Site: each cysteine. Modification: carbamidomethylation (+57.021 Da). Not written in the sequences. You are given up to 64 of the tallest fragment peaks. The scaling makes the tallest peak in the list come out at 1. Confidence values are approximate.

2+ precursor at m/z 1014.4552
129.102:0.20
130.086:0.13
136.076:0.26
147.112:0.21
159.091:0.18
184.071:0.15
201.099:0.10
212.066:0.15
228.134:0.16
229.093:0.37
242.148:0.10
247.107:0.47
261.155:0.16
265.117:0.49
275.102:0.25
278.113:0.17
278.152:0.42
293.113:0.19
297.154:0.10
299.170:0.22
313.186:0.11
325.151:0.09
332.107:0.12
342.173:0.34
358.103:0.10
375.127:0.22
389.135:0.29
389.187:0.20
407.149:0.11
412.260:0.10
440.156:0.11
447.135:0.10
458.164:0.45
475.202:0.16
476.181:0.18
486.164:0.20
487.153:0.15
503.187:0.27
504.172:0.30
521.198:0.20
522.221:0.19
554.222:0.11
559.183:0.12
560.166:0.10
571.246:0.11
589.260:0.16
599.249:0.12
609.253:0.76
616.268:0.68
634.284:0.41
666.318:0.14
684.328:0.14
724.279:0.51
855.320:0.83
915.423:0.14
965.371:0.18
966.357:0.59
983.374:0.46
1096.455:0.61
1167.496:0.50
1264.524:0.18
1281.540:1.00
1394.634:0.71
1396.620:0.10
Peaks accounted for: 147.11 y_1 +K, 278.15 y_2 +M, 522.22 y_4 +DE, 609.25 y_5 +S, 724.28 y_6 +D, 855.32 y_7 +M, 983.37 y_8 +Q, 1096.46 y_9 +L, 1167.50 y_10 +A, 1281.54 y_11 +N, 1394.63 y_12 +L, 293.11 b_2 +EY, 521.20 b_4 +NN, 634.28 b_5 +L, 129.10 y_1-H2O, 130.09 y_1-NH3, 389.19 y_3-H2O, 965.37 y_8-H2O, 966.36 y_8-NH3, 1264.52 y_11-NH3, 275.10 b_2-H2O, 503.19 b_4-H2O, 504.17 b_4-NH3, 616.27 b_5-H2O, 915.42 b_8-NH3, 265.12 a_2, 201.10 int(NN-CO), 228.13 int(NL), 229.09 int(NN), 242.15 int(LQ), 278.11 int(YN), 299.17 int(LNA), 313.19 int(ALQ), 332.11 int(SDE), 342.17 int(NNL), 447.14 int(DSDE), 136.08 immonium Y
Best hit: EYNNLLNALQMDSDEMK
Confidence: confident
Chemical formula: C84H134N22O32S2 | Calculated monoisotopic mass: 2026.8976 Da | Precursor error: -0.9 ppm | Matched intensity: 74% | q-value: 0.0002

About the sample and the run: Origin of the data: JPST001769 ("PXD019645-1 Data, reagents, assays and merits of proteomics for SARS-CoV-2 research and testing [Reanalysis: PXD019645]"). The proteins underwent trypsin digestion. Source instrument: Orbitrap Fusion Lumos.